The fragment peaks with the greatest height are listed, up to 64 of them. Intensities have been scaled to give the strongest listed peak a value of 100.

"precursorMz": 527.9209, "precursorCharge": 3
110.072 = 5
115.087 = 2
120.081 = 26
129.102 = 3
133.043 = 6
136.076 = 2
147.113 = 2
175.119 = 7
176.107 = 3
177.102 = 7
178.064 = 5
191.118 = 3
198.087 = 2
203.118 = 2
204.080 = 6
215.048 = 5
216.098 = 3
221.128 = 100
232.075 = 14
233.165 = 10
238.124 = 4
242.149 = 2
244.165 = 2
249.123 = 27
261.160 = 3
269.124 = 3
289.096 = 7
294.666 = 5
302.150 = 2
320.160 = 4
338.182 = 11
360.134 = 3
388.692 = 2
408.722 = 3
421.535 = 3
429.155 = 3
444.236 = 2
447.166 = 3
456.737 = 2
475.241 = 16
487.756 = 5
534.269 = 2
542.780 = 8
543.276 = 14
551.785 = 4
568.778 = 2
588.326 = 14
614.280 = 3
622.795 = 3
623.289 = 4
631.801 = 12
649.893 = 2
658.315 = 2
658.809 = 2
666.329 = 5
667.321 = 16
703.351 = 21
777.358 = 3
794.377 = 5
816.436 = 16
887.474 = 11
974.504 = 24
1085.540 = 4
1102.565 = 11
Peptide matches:
  TFAC[Carbamidomethyl]QSALDIHYR: 99%
Elemental formula: C69H104N20O21S; Mass error: +0.2 ppm; Backbone bonds with an ion: 11 of 12; Neutral mass: 1580.741 Da
Ion assignments: 110.072 is immonium H, 120.081 is immonium F, 133.043 is immonium C(cam), 136.076 is immonium Y, 175.119 is y1, 198.087 is int(QS-H2O), 204.080 is int(AC[Carbamidomethyl]-CO), 216.098 is int(QS), 221.128 is a2, 232.075 is int(AC[Carbamidomethyl]), 238.124 is y3++, 249.123 is b2, 289.096 is int(C[Carbamidomethyl]Q), 294.666 is y4++, 302.150 is b3-H2O, 320.160 is b3, 338.182 is y2, 360.134 is int(AC[Carbamidomethyl]Q), 408.722 is y6++, 421.535 is y10+++, 444.236 is y7++, 447.166 is int(AC[Carbamidomethyl]QS), 475.241 is y3, 487.756 is y8++, 542.780 is y9-H2O++, 543.276 is y9-NH3++, 551.785 is y9++, 588.326 is y4, 614.280 is b11-NH3++, 622.795 is b11++, 623.289 is y10-NH3++, 631.801 is y10++, 658.315 is y11-H2O++, 658.809 is y11-NH3++, 667.321 is y11++, 703.351 is y5, 816.436 is y6, 887.474 is y7, 974.504 is y8, 1085.540 is y9-NH3, 1102.565 is y9

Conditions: Sample from Homo sapiens. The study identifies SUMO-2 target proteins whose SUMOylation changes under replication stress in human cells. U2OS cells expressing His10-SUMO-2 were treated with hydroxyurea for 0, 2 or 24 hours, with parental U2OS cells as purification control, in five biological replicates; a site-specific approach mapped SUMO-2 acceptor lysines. Conditions of this sample: strain: U2OS; treatment: untreated; time: 0 h; extract: His10-SUMO-2 conjugate purification (denaturing). The protease used was trypsin. Ion dissociation was performed by HCD.